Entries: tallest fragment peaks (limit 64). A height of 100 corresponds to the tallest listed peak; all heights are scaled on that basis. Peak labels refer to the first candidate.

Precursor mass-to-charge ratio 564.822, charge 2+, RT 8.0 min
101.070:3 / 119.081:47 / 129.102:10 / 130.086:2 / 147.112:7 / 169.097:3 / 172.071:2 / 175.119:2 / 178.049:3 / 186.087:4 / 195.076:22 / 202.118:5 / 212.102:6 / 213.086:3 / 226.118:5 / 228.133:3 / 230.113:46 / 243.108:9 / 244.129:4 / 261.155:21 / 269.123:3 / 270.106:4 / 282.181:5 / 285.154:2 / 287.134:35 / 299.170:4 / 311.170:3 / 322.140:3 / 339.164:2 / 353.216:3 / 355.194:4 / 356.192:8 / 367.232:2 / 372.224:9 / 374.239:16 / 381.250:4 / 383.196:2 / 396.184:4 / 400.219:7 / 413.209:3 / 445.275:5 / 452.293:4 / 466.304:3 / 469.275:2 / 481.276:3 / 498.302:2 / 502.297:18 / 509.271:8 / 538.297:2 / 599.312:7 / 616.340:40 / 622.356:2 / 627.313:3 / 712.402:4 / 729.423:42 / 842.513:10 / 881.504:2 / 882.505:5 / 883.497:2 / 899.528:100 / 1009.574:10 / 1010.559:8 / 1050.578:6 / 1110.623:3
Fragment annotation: y1 +K at 147.112; y2 +N at 261.155; y3 +L at 374.239; y4 +A at 445.275; y5 +G at 502.297; y6 +N at 616.340; y7 +I at 729.423; y8 +L at 842.513; y9 +G at 899.528; b2 +TQ at 230.113; b3 +G at 287.134; b4 +L at 400.219; y1-18 at 129.102; y1-17 at 130.086; y2-17 at 244.129; y6-17 at 599.312; y7-17 at 712.402; y9-17 at 882.505; y10-17 at 1010.559; b2-18 at 212.102; b2-17 at 213.086; b3-18 at 269.123; b3-17 at 270.106; b4-17 at 383.196; a2 at 202.118; a4 at 372.224; internal NG at 172.071; internal QG at 186.087; internal IN at 228.133; internal NGA at 243.108; internal ING at 285.154; internal QGL at 299.170; internal INGA at 356.192; Imm-Q at 101.070
Possible identities:
#1 TQGLINGALNK, probability 0.99
Mods: none; Theoretical neutral mass: 1127.6299 Da; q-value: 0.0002

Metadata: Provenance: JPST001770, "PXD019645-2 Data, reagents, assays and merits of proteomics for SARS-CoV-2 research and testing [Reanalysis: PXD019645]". The protease here was trypsin. The mass spectrometer was Orbitrap Fusion Lumos.